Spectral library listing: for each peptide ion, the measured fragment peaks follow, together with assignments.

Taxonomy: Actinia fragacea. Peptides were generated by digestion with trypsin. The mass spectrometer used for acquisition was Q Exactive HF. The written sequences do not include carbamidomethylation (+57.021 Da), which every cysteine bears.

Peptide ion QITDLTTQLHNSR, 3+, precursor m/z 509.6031
101.071	37	a1
102.055	42	?
104.053	19	?
110.071	68	immonium H
120.081	80	?
129.065	33	?
129.102	50	?
130.086	21	?
136.075	46	?
143.117	16	?
145.097	30	?
147.113	29	?
155.081	23	?
155.117	13	?
173.092	85	?
173.128	57	?
175.118	22	y1
185.092	13	?
185.164	41	?
189.086	14	?
196.144	42	?
197.128	77	?
201.086	41	?
201.123	57	?
203.121	17	?
214.154	58	a2
217.081	37	?
224.139	18	b2-H2O
230.113	15	?
242.150	14	b2
244.164	34	?
257.130	20	y4(2+)
262.151	15	y2
276.101	21	?
299.138	15	?
300.191	19	?
326.170	16	b3-NH3
330.165	13	internal ITD
347.181	18	?
369.188	15	y6-NH3(2+)
376.193	37	y3
428.224	25	y7(2+)
440.214	24	b4-H2O
470.245	13	?
478.748	37	y8(2+)
503.597	16	precursor-H2O(3+)
513.251	100	y4
535.289	13	y9(2+)
603.308	17	?
626.336	62	y5
636.329	14	?
643.325	15	y11(2+)
693.350	18	?
700.335	14	?
737.368	14	y6-NH3
754.393	43	y6
769.372	29	?
783.371	13	?
808.383	26	?
855.440	43	y7
898.417	25	?
956.487	30	y8
1029.449	28	?
1128.519	16	?
Conf.: confident, 99%

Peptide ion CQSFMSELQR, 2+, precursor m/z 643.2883
101.071	18	immonium Q
102.054	9	immonium E
102.325	9	?
110.071	23	?
120.080	45	immonium F
122.336	7	?
129.102	37	?
130.086	10	?
133.043	47	a1
136.075	19	?
141.101	13	?
143.117	21	?
147.075	8	?
147.112	12	?
152.885	8	?
159.091	9	?
171.112	12	?
173.127	20	?
175.118	20	y1
178.064	48	?
181.060	24	?
181.780	10	?
185.091	9	?
186.123	25	?
200.138	13	?
201.122	28	?
210.135	34	?
210.148	16	?
211.144	9	?
228.133	15	?
243.031	9	?
272.068	18	b2-NH3
286.138	15	?
286.227	8	?
289.095	28	b2
296.196	8	?
300.190	10	?
311.477	8	?
341.185	8	?
346.196	14	?
358.115	9	b3-H2O
376.126	14	b3
416.260	9	y3
440.222	14	?
467.219	10	?
483.549	9	?
495.737	14	?
594.333	10	?
632.332	32	y5
692.340	11	?
722.806	11	?
729.043	9	?
732.832	11	?
763.372	40	y6
764.842	11	?
879.435	19	?
910.434	35	y7
997.473	100	y8
1009.495	14	?
1108.496	17	y9-NH3
1173.092	10	?
Conf.: confident, 99%

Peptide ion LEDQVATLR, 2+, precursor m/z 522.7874
101.071	7	immonium Q
102.055	14	immonium E
110.071	15	?
120.080	39	?
129.102	28	?
130.085	13	?
136.075	28	?
147.112	30	?
155.117	8	?
169.132	9	?
171.112	14	?
173.128	13	?
175.118	27	y1
183.112	14	?
187.143	10	?
197.128	9	?
199.107	14	?
200.138	6	?
201.122	18	?
204.133	19	?
210.639	15	?
215.127	7	?
215.138	74	a2
221.127	6	?
225.097	6	?
229.117	6	?
233.164	17	?
243.133	46	b2
244.091	9	?
271.175	6	y2-NH3
284.159	13	?
301.057	8	?
338.179	6	?
358.159	13	b3
361.242	6	?
372.217	20	?
373.132	6	internal EDQ
389.249	12	y3
392.213	25	?
413.734	21	?
423.241	6	?
460.285	55	y4
473.246	24	?
486.215	6	b4
491.246	6	?
545.326	42	?
559.355	35	y5
646.376	10	?
656.356	11	?
668.358	6	?
670.385	7	y6-NH3
687.411	27	y6
725.415	8	?
743.425	51	?
747.381	9	?
802.361	8	?
802.438	100	y7
844.470	13	?
848.428	14	?
880.379	10	?
931.481	40	y8
945.481	6	?
967.417	7	?
981.482	6	?
Conf.: confident, 99%

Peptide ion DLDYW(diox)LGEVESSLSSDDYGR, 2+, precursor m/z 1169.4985
136.075	20	immonium Y
174.054	14	?
175.118	7	y1
181.096	12	?
191.080	6	?
201.122	20	a2
202.049	11	?
229.117	23	b2
232.140	15	y2
251.101	13	internal DY-CO
279.095	10	internal DY
296.123	6	?
304.164	7	internal W(diox)L-CO
315.132	5	?
326.131	3	b3-H2O
332.159	7	internal W(diox)L
344.143	65	b3
382.137	19	internal YW(diox)
389.181	4	internal W(diox)LG
395.201	48	y3
412.204	4	?
447.185	5	?
469.169	5	?
479.210	13	a4
495.221	7	internal YW(diox)L
497.164	30	internal DYW(diox)
507.206	14	b4
510.228	24	y4
518.220	6	internal W(diox)LGE
582.251	4	?
610.248	13	internal LDYW(diox)
625.255	11	y5
667.269	4	?
697.277	7	a5
707.261	4	b5-H2O
712.283	20	y6
723.326	4	?
725.272	26	b5
793.339	4	?
799.317	51	y7
838.358	13	b6
895.376	9	b7
912.401	24	y8
999.431	30	y9
1006.409	3	b8-H2O
1024.421	10	b8
1025.410	4	?
1086.340	4	?
1086.464	59	y10
1123.481	5	b9
1197.497	13	y11-H2O
1215.505	69	y11
1296.555	4	y12-H2O
1314.573	57	y12
1425.608	5	y13-H2O
1443.614	23	y13
1482.617	11	y14-H2O
1500.636	100	y14
1595.715	3	y15-H2O
1613.718	34	y15
1814.748	9	y16-NH3
1815.775	9	?
1831.779	5	y16
1995.843	4	?
Conf.: probable, 90%